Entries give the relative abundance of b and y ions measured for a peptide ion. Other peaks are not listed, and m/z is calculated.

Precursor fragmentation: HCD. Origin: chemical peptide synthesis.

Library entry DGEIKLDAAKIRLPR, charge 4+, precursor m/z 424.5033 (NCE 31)
<175.119, 4> y(1)
<272.172, 2> y(2)
<302.098, 5> b(3)
<308.875, 4> y(8)^3
<327.724, 1> y(5)^2
<347.217, 3> y(9)^3
<384.912, 3> y(10)^3
<385.256, 3> y(3)
<391.772, 5> y(6)^2
<415.182, 2> b(4)
<427.290, 14> y(7)^2
<462.809, 42> y(8)^2
<520.322, 100> y(9)^2
<543.277, 24> b(5)
<576.864, 28> y(10)^2
<656.361, 1> b(6)
<771.388, 2> b(7)

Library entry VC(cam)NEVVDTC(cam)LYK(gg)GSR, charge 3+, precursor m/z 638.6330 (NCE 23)
<175.119, 11> y(1)
<260.106, 43> b(2)
<319.172, 29> y(3)
<419.233, 10> y(6)^2
<499.248, 10> y(7)^2
<503.192, 18> b(4)
<549.772, 12> y(8)^2
<561.310, 15> y(4)
<602.260, 21> b(5)
<607.285, 11> y(9)^2
<656.819, 25> y(10)^2
<701.329, 12> b(6)
<706.354, 33> y(11)^2
<724.374, 31> y(5)
<770.875, 9> y(12)^2
<827.896, 100> y(13)^2
<837.458, 19> y(6)
<907.912, 32> y(14)^2
<997.488, 12> y(7)
<1077.434, 10> b(9)
<1098.536, 9> y(8)
<1213.563, 15> y(9)
<1312.631, 11> y(10)

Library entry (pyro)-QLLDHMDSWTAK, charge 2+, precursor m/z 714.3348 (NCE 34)
<147.113, 100> y(1)
<218.150, 81> y(2)
<225.123, 5> b(2)
<319.198, 53> y(3)
<338.207, 9> b(3)
<488.221, 59> y(8)^2
<505.277, 11> y(4)
<545.735, 22> y(9)^2
<590.293, 85> b(5)
<592.309, 28> y(5)
<602.277, 13> y(10)^2
<707.336, 33> y(6)
<721.334, 27> b(6)
<836.361, 65> b(7)
<838.376, 56> y(7)
<923.393, 43> b(8)
<975.435, 22> y(8)
<1090.462, 20> y(9)
<1109.472, 10> b(9)
<1210.520, 8> b(10)
<1281.557, 6> b(11)

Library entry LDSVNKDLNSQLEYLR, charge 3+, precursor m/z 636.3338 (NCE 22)
<175.119, 7> y(1)
<229.118, 44> b(2)
<288.203, 4> y(2)
<316.150, 11> b(3)
<347.200, 7> y(5)^2
<411.229, 3> y(6)^2
<451.266, 20> y(3)
<454.745, 14> y(7)^2
<500.259, 10> b(9)^2
<529.262, 2> b(5)
<543.775, 21> b(10)^2
<580.309, 67> y(4)
<607.804, 30> b(11)^2
<664.346, 17> b(12)^2
<689.870, 7> y(11)^2
<693.393, 79> y(5)
<728.868, 4> b(13)^2
<746.891, 38> y(12)^2
<772.384, 7> b(7)
<796.426, 15> y(13)^2
<810.399, 3> b(14)^2
<821.452, 17> y(6)
<839.942, 100> y(14)^2
<885.468, 14> b(8)
<897.455, 38> y(15)^2
<908.484, 18> y(7)
<999.511, 15> b(9)
<1022.527, 3> y(8)
<1086.543, 4> b(10)
<1214.601, 6> b(11)